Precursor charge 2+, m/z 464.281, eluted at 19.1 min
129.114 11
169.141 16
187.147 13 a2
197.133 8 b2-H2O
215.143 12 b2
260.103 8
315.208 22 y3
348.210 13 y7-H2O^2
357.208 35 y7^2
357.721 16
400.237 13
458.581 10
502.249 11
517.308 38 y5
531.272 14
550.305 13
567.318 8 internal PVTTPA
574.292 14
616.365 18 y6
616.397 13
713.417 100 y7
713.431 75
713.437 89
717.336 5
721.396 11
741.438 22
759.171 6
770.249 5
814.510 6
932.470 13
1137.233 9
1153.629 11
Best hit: LTPVTTPAK (0.99)
PTMs: none
Chemical formula: C42H74N10O13
Theoretical neutral mass: 926.5437 Da
Cleavages seen: 4 of 8
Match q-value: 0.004

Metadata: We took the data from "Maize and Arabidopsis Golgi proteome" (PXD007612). The study's record names Arabidopsis thaliana and Zea mays. Proteins were proteolysed with trypsin. The measurements were made on TripleTOF 5600.